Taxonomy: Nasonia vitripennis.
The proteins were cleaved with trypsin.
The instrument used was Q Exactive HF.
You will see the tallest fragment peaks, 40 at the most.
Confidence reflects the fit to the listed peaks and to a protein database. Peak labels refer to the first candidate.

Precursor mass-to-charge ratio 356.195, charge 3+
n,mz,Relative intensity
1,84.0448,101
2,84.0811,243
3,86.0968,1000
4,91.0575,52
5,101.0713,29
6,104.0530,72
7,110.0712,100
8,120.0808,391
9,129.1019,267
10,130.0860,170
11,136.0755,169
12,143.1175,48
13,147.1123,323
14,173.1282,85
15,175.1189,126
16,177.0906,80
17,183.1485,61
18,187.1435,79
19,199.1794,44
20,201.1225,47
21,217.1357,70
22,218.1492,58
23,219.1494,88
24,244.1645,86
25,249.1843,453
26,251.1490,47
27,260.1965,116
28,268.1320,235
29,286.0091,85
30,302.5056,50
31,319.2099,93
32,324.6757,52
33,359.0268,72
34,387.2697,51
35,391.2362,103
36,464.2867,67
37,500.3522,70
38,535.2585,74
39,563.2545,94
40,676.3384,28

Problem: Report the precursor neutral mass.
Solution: Result 1065.563 Da; calc: (m/z − 1.00728) × 3.

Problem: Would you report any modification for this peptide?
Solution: No, there is none to report.

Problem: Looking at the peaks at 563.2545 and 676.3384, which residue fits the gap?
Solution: The gap equals 113.0839 and corresponds to leucine or isoleucine (L/I), which has a residue mass of 113.0841.

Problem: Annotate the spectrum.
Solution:
84.0811 → K-NH3 immonium
86.0968 → L/I immonium
104.0530 → M immonium
120.0808 → F immonium
129.1019 → y1-H2O+
130.0860 → y1-NH3+
147.1123 → y1+
260.1965 → y2+
391.2362 → y3+
535.2585 → a5+
563.2545 → b5+
676.3384 → b6+

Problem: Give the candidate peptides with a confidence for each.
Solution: SDRGFLMLK, probability 99%

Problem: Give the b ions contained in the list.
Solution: b5 and b6.

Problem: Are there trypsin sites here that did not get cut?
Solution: 1 missed, following R3.

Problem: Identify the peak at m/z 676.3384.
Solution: m/z 676.3384 is b6+: the first 6 residues (SDRGFL), charge 1+.

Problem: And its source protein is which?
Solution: Eukaryotic translation initiation factor 3 subunit H (100120190, A0A7M7LLN4), residues 136 to 144.